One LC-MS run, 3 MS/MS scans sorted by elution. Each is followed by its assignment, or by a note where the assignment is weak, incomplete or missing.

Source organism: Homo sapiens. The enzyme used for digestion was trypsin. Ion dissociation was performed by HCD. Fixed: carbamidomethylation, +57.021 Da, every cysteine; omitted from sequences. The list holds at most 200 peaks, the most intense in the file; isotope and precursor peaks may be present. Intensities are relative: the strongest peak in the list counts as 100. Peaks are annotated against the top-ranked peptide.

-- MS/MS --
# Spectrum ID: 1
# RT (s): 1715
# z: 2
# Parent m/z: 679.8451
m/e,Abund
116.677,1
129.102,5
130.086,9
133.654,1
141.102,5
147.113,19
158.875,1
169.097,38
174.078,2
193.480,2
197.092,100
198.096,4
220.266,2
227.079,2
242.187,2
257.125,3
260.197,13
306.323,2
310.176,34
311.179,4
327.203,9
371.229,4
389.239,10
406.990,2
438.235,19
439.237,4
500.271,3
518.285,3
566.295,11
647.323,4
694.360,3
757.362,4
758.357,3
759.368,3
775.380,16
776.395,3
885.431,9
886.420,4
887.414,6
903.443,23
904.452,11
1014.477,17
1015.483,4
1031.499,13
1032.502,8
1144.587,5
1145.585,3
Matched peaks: 147.113 y(1) +K, 260.197 y(2) +I, 389.239 y(3) +E, 518.285 y(4) +E, 647.323 y(5) +E, 775.380 y(6) +Q, 903.443 y(7) +Q, 1031.499 y(8) +Q, 1144.587 y(9) +L, 129.102 y(1)-H2O, 130.086 y(1)-NH3, 242.187 y(2)-H2O, 371.229 y(3)-H2O, 500.271 y(4)-H2O, 758.357 y(6)-NH3, 885.431 y(7)-H2O, 886.420 y(7)-NH3, 1014.477 y(8)-NH3, 197.092 b(2)-H2O, 310.176 b(3)-H2O, 438.235 b(4)-H2O, 566.295 b(5)-H2O, 694.360 b(6)-H2O, 257.125 QQ internal, 198.096 b(2)-H2O 13C, 311.179 b(3)-H2O 13C, 439.237 b(4)-H2O 13C, 904.452 y(7) 13C, 1015.483 y(8)-NH3 13C, 1032.502 y(8) 13C, 1145.585 y(9) 13C
Candidate: [Acetyl]-TALQQQEEEIK 99%
Elemental formula: C57H95N15O23
Species: Homo sapiens
Neutral mass: 1357.676 Da

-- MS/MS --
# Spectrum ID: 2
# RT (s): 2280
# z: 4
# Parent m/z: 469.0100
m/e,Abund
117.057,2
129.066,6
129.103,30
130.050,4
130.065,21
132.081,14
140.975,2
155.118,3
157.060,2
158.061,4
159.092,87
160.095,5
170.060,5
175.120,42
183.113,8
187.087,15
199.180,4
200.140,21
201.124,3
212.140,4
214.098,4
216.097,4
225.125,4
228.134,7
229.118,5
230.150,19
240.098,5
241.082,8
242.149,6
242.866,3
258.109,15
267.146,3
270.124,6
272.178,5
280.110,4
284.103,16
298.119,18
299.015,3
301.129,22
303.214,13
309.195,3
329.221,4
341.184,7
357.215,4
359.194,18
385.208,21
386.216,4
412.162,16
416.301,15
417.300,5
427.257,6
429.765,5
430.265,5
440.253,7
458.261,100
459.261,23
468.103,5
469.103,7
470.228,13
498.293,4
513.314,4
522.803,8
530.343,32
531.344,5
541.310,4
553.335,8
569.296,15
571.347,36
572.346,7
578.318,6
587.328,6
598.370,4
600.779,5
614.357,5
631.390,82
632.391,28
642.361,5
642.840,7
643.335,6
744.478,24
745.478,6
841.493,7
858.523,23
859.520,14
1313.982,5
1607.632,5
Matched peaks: 175.120 y(1) +R, 303.214 y(2) +K, 416.301 y(3) +I, 530.343 y(4) +N, 631.390 y(5) +T, 744.478 y(6) +L, 858.523 y(7) +N, 429.765 y(7)^2, 522.803 y(8)^2 +W, 587.328 y(9)^2 +E, 230.150 b(2) +TK, 359.194 b(3) +E, 458.261 b(4) +V, 571.347 b(5) +I, 200.140 y(3)-NH3^2, 513.314 y(4)-NH3, 614.357 y(5)-NH3, 841.493 y(7)-NH3, 578.318 y(9)-H2O^2, 642.840 y(10)-H2O^2, 212.140 b(2)-H2O, 341.184 b(3)-H2O, 440.253 b(4)-H2O, 553.335 b(5)-H2O, 430.265 a(4), 201.124 EV-CO internal, 216.097 TN internal, 228.134 NL internal, 229.118 EV internal, 301.129 WN internal, 357.215 KEV internal, 159.092 imm(W), 160.095 imm(W) 13C, 417.300 y(3) 13C, 459.261 b(4) 13C, 531.344 y(4) 13C, 572.346 b(5) 13C, 632.391 y(5) 13C, 745.478 y(6) 13C, 859.520 y(7) 13C
Candidate: TKEVIQ[Deamidated]EWNLTNIKR 90% / TKEVIQEWNLTNIKR as its M+1 isotope 10%
Either deamidation, or the instrument picked a heavier isotope.
Elemental formula: C83H137N23O26
Species: Homo sapiens
Neutral mass: 1872.011 Da

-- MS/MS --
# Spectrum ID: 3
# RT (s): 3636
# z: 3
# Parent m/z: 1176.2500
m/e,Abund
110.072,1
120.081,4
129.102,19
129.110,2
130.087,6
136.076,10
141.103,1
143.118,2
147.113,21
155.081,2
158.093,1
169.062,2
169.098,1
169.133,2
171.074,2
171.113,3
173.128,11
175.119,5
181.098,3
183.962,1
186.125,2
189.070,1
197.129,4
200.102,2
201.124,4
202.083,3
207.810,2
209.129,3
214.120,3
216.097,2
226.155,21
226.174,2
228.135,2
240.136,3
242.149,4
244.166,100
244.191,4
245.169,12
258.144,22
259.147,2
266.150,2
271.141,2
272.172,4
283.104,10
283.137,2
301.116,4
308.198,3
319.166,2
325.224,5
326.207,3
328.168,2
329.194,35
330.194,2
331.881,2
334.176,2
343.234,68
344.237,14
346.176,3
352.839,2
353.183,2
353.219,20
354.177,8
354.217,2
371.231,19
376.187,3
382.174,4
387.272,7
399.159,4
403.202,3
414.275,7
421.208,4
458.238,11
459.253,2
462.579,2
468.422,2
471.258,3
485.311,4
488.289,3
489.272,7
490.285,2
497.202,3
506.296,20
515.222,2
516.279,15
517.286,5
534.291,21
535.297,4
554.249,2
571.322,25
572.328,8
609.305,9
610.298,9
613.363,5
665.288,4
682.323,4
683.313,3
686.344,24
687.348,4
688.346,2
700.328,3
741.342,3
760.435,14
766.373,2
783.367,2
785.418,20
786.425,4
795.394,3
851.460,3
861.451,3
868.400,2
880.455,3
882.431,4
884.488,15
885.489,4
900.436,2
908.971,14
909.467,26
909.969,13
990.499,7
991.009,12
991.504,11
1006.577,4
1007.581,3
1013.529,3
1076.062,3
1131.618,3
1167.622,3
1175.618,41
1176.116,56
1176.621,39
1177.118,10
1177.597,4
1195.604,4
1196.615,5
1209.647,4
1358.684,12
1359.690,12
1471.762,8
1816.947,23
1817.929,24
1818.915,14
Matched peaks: 147.113 y(1) +K, 244.166 y(2) +P, 343.234 y(3) +V, 414.275 y(4) +A, 485.311 y(5) +A, 613.363 y(6) +Q, 760.435 y(7) +F, 1006.577 y(9) +FV, 202.083 b(2) +SN, 700.328 b(7), 900.436 b(9) +TV, 1013.529 b(10) +I, 129.102 y(1)-H2O, 130.087 y(1)-NH3, 226.155 y(2)-H2O, 325.224 y(3)-H2O, 326.207 y(3)-NH3, 399.159 b(4)-H2O, 497.202 b(5)-NH3, 682.323 b(7)-H2O, 783.367 b(8)-H2O, 882.431 b(9)-H2O, 1209.647 b(12)-H2O, 242.149 AAV internal, 271.141 QAA internal, 120.081 imm(F), 245.169 y(2) 13C, 344.237 y(3) 13C, 1007.581 y(9) 13C
Candidate: SNTNPSVTVITIQASNSTELDMTDFVFQAAVPK as its M+1 isotope 75% / SNTNPSVTVITIQASN[Deamidated]STELDMTDFVFQAAVPK 10% / SNTNPSVTVITIQ[Deamidated]ASNSTELDMTDFVFQAAVPK 5%
Species: Homo sapiens
Neutral mass: 3525.728 Da (M+1 peak)